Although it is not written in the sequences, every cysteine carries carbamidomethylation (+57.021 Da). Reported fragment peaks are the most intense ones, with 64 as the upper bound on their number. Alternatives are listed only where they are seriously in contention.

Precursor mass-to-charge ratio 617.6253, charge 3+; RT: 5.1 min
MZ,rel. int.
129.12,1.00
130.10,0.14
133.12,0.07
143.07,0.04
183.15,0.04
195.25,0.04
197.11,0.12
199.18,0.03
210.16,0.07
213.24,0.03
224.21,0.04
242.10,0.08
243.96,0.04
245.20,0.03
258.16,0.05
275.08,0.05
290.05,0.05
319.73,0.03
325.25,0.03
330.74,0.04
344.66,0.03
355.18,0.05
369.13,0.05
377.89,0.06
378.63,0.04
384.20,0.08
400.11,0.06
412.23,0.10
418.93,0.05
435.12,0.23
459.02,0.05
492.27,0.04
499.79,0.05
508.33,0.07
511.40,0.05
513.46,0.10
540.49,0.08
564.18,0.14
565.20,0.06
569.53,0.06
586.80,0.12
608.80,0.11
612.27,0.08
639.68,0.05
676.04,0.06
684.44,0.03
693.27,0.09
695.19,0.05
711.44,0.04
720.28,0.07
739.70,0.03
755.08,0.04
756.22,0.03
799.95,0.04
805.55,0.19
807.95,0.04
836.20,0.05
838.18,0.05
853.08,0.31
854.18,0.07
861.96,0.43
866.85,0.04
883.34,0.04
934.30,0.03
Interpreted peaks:
275.08 y2
435.12 y3
564.18 y4
693.27 y5
720.28 y11^2
805.55 y13^2
861.96 y14^2
242.10 b2
412.23 b4
499.79 b9^2
129.12 y1-H2O
836.20 y6-NH3
384.20 a4
853.08 b14^2 or y6
565.20 y4 13C
Sequence: KLGLKVDEDCEECQK, secure, 99%
Molecular formula: C75H127N21O29S2; Monoisotopic mass: 1849.8550 Da; Bond coverage: 8 of 14

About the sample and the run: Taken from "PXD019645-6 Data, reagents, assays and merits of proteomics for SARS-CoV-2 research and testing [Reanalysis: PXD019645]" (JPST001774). The data also support Vero E6 genome annotation and spectral libraries for DIA and PRM assays of viral proteins. The protease used was trypsin. What were the spectra measured on? Orbitrap Fusion Lumos. The fragment scans are low resolution (about ±0.5 m/z).